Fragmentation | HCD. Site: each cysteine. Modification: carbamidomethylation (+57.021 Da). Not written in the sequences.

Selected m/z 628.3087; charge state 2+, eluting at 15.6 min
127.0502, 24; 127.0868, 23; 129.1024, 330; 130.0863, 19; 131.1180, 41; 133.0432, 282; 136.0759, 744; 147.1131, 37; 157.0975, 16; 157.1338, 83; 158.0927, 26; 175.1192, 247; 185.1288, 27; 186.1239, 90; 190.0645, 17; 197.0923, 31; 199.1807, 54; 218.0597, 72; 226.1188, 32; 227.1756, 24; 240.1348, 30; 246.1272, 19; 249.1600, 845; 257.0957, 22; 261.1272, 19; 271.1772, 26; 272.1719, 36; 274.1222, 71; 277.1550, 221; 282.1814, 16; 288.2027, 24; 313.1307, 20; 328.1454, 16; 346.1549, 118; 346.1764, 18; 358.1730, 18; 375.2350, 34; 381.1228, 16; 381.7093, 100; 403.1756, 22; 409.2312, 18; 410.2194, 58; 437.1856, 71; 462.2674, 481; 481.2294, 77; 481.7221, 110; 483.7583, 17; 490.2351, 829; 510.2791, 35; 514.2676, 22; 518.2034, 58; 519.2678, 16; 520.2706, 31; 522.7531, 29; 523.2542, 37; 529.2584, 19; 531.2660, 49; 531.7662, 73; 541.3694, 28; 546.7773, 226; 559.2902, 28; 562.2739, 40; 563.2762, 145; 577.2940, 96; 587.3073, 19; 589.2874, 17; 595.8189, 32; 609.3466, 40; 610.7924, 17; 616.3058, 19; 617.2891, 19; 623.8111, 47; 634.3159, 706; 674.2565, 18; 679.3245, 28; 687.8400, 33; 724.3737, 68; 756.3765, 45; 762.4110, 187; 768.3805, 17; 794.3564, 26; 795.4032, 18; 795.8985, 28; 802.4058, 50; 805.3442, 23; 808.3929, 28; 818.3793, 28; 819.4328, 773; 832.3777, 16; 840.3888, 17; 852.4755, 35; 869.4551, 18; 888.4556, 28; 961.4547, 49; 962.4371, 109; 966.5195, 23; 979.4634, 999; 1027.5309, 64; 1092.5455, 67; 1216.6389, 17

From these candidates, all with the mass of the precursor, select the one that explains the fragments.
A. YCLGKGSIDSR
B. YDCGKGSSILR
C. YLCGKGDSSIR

C, that is, YLCGKGDSSIR. Matched b and y fragment ions: 11 for A, 4 for B and 18 for C.

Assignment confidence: 99%
Peak labels: 133.0432 [Imm-C(cam)]; 136.0759 [Imm-Y]; 158.0927 [y1-NH3]; 175.1192 [y1]; 186.1239 [internal-GK]; 190.0645 [internal-CG-CO]; 218.0597 [internal-CG]; 246.1272 [internal-LC-CO]; 249.1600 [a2]; 271.1772 [y2-NH3]; 274.1222 [internal-LC]; 277.1550 [b2]; 288.2027 [y2]; 346.1549 [internal-CGK]; 358.1730 [internal-GKGD]; 375.2350 [y3]; 381.7093 [y7^2]; 403.1756 [internal-CGKG]; 410.2194 [y8^2]; 437.1856 [b3]; 462.2674 [y4]; 481.2294 [y9-H2O^2]; 481.7221 [y9-NH3^2]; 490.2351 [y9^2]; 546.7773 [y10^2]; 577.2940 [y5]; 616.3058 [y6-H2O]; 617.2891 [y6-NH3]; 634.3159 [y6]; 679.3245 [b6]; 762.4110 [y7]; 794.3564 [b7]; 802.4058 [y8-NH3]; 819.4328 [y8]; 961.4547 [y9-H2O]; 962.4371 [y9-NH3]; 979.4634 [y9]; 1092.5455 [y10]